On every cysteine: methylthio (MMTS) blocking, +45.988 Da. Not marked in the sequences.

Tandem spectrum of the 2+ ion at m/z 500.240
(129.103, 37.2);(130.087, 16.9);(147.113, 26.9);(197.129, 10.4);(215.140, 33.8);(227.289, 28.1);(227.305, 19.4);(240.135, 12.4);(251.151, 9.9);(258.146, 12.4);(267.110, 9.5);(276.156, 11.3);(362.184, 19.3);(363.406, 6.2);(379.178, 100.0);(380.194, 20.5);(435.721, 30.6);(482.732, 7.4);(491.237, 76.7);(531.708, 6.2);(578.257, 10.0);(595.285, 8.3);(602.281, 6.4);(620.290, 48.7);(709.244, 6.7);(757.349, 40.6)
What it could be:
1. ELHESQEK, probability 99%
Mods: none
Formula: C41H66N12O17
Calculated monoisotopic mass: 998.4669 Da
Cleavages seen: 5 of 7
Peak identities: 379.178 (y6++), 620.290 (y5), 757.349 (y6), 129.103 (y1-H2O), 215.140 (a2), 435.721 (y7++), 147.113 (y1), 380.194 (b3), 362.184 (b3-H2O), 130.087 (y1-NH3), 258.146 (y2-H2O), 276.156 (y2), 578.257 (b5-H2O), 251.151 (internal LH), 267.110 (internal HE), 602.281 (y5-H2O)

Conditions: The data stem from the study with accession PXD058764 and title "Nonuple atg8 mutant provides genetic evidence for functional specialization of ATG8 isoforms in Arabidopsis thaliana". Species sampled: Arabidopsis thaliana. For digestion, trypsin was used. Tandem mass spectra were obtained on Orbitrap Exploris 480 by means of HCD fragmentation.